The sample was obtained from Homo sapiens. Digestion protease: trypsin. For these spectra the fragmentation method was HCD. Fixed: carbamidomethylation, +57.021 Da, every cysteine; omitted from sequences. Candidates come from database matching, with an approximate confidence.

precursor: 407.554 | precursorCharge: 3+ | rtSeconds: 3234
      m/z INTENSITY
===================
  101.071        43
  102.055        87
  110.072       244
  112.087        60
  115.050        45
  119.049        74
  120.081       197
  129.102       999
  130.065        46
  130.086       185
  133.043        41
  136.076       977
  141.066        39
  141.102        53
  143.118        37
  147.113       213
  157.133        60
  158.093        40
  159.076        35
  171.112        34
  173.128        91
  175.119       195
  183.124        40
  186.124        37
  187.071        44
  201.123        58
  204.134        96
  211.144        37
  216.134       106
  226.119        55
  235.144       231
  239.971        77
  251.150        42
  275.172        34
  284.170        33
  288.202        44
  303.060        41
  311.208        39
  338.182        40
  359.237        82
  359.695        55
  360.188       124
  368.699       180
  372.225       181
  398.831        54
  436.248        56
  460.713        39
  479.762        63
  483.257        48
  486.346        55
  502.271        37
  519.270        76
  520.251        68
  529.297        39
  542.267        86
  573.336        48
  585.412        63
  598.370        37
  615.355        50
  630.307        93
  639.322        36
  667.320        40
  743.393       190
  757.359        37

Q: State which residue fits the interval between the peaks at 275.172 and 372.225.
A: The two peaks differ by 97.053; this matches proline (P), residue mass 97.053.

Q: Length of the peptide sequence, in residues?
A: The peptide has 11 residues.

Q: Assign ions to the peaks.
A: 102.055 = immonium E | 129.102 = y1-H2O | 130.086 = y1-NH3 | 136.076 = immonium Y | 147.113 = y1 | 186.124 = y2-H2O | 204.134 = y2 | 226.119 = PAG internal | 235.144 = a2 | 275.172 = y3 | 372.225 = y4 | 436.248 = y8++ | 479.762 = y9++ | 483.257 = y5-H2O | 529.297 = y10++ | 573.336 = b5-H2O | 630.307 = y6 | 743.393 = y7

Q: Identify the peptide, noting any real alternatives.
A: YVSKLEEPAGK
Reliability: very strong, 99%

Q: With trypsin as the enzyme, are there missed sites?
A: The missed-cleavage count is 1, with no cut after K4.

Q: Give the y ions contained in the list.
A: y1, y2, y3, y4, y6, y7, y8, y9 and y10.